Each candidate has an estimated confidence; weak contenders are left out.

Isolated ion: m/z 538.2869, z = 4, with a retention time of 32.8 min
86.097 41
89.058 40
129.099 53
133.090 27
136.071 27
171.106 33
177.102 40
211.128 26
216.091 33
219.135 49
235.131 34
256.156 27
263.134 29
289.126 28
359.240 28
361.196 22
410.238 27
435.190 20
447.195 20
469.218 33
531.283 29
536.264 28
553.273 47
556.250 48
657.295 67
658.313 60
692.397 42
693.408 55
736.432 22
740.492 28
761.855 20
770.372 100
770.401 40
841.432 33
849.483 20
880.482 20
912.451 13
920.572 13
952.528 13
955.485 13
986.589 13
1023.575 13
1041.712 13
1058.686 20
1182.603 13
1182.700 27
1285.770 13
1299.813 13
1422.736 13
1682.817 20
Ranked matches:
  VAVFNLPNLNNLAITSYMR 90%
Modified residues: none; Formula: C97H156N26O27S; Precursor error: -7.8 ppm; Protein: Cytotoxin associated protein A (cagA, Q14U67); Location: 536-554
Labelled peaks:
86.097 41 immonium L/I
89.058 40 unassigned
129.099 53 unassigned
133.090 27 unassigned
136.071 27 unassigned
171.106 33 unassigned
177.102 40 unassigned
211.128 26 unassigned
216.091 33 unassigned
219.135 49 unassigned
235.131 34 unassigned
256.156 27 unassigned
263.134 29 unassigned
289.126 28 y2-NH3
359.240 28 unassigned
361.196 22 unassigned
410.238 27 unassigned
435.190 20 unassigned
447.195 20 unassigned
469.218 33 y3
531.283 29 b5
536.264 28 unassigned
553.273 47 unassigned
556.250 48 y4
657.295 67 y5
658.313 60 unassigned
692.397 42 unassigned
693.408 55 unassigned
736.432 22 unassigned
740.492 28 unassigned
761.855 20 unassigned
770.372 100 unassigned
770.401 40 y6
841.432 33 y7
849.483 20 unassigned
880.482 20 unassigned
912.451 13 unassigned
920.572 13 unassigned
952.528 13 unassigned
955.485 13 unassigned
986.589 13 unassigned
1023.575 13 unassigned
1041.712 13 unassigned
1058.686 20 unassigned
1182.603 13 y10
1182.700 27 unassigned
1285.770 13 unassigned
1299.813 13 unassigned
1422.736 13 unassigned
1682.817 20 unassigned

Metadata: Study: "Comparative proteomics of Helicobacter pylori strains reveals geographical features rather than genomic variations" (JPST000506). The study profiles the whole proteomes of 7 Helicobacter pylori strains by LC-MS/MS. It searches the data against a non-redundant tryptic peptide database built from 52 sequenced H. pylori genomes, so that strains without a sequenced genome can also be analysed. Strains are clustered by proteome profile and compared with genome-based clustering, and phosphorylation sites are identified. Proteins were cut into peptides with trypsin.